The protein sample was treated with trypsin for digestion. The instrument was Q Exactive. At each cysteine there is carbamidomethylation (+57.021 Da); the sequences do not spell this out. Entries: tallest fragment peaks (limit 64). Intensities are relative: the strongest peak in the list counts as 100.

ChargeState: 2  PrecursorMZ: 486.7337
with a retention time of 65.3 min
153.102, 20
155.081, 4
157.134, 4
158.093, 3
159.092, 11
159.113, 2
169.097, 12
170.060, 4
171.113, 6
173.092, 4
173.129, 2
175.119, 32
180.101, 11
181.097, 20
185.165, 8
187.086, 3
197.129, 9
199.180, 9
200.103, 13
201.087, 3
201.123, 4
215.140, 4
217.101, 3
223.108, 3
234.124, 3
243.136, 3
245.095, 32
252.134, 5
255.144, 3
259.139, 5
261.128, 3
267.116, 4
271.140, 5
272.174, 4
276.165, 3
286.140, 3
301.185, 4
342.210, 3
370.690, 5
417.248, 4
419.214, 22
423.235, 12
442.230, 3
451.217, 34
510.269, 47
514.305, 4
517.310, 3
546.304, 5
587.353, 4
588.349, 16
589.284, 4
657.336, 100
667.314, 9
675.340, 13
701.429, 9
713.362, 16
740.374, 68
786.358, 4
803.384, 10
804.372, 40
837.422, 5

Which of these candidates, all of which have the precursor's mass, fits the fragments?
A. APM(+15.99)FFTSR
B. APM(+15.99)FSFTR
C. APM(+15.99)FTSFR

B

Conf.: very high, 99%
Fragment ions: y5 657.336; y6-CH4SO 740.374; y4 510.269; y6 804.372; y7(2+) 451.217; y1 175.119; int PM(+15.99) 245.095; y7-CH4SO(2+) 419.214; y3 423.235; b2 169.097; b3-CH4SO 252.134; y2-NH3 259.139; y7-CH4SO 837.422; y6-H2O 786.358; y2 276.165; y1-NH3 158.093; int PM(+15.99)-CO 217.101